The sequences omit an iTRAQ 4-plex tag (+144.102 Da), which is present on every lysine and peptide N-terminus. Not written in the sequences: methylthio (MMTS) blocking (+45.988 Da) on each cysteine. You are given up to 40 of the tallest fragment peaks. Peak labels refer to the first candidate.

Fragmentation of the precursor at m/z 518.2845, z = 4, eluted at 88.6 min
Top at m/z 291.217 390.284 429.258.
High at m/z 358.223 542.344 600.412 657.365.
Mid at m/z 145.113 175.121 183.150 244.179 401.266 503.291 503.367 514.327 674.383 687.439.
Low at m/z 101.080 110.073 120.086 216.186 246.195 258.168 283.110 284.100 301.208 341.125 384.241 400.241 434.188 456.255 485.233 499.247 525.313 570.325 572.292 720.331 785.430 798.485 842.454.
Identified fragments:
mz,ion
291.217,y1
390.284,y2
503.367,y3
600.412,y4
687.439,y5
244.179,b1
358.223,b2
429.258,b3
542.344,b4
657.365,b5
785.430,b6
842.454,b7
798.485,y6-NH3
525.313,b4-NH3
216.186,a1
401.266,a3
Interpretation: VNALDQGNEGLQSPIVK (prob. 99%)
Mods: only the fixed ones
Error: -13.1 ppm
Intensity explained: 71%
Bonds covered: 12 of 16
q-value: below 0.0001
From protein: Aspartate--tRNA(Asp/Asn) ligase (aspS, B5EJL3)
Location: 356-372
Organism: Acidithiobacillus ferrooxidans
Order not fixed by the main ion series: N8-Q12

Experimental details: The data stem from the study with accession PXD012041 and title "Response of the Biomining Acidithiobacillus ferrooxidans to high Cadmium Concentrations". Biological source: Acidithiobacillus ferrooxidans ATCC 53993. Sample conditions: strain: ATCC 53993; material: cells; itraq mix: control (114), adapted to 100 mM CdSO4 (115), 60 min shock in 75 mM CdSO4 (116). For digestion, trypsin was used. Measurements were performed with TripleTOF 5600 as the instrument.